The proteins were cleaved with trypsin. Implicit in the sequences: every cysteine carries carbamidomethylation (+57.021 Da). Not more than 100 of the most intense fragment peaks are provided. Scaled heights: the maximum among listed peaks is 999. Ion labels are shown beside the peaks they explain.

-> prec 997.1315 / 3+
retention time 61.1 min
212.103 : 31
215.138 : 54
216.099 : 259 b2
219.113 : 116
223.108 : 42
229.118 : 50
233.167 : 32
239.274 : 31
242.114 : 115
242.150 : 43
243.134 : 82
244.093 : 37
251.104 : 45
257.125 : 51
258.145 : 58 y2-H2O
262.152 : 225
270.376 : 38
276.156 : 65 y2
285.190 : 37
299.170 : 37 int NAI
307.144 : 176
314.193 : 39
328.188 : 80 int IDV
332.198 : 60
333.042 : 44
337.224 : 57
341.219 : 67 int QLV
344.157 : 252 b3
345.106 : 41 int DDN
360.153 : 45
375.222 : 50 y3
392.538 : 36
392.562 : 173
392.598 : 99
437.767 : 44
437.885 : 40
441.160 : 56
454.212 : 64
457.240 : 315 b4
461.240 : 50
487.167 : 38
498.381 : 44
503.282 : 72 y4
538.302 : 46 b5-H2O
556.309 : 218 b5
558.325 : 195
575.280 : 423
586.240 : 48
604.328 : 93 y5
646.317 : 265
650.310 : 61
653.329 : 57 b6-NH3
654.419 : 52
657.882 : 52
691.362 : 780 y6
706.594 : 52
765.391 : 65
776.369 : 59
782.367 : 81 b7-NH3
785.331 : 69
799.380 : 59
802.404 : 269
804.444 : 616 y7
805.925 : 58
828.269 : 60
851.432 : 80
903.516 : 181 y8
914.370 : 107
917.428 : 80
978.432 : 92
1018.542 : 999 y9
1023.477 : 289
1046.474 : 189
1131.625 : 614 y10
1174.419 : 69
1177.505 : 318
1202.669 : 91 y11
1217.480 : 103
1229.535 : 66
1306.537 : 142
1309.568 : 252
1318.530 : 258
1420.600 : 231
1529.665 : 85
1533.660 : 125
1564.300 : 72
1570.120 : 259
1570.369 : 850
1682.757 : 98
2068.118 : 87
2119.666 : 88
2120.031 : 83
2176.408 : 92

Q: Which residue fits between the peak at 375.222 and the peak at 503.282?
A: The gap comes to 128.060. The residue that fits is glutamine (Q), residue mass 128.059.

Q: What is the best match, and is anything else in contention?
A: SQQLVNEDVDEGEDDNAIDVISTQVEK (0.99)

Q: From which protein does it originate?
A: Putative 50s ribosomal protein L1 (G4VLH1), residues 334 to 360.

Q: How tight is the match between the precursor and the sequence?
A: The calculated value is m/z 997.1301, and the resulting error is +1.4 ppm.

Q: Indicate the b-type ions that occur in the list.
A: b2, b3, b4 and b5.

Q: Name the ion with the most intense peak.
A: It is y9 at m/z 1018.542: the last 9 residues (DVISTQVEK), charge 1+.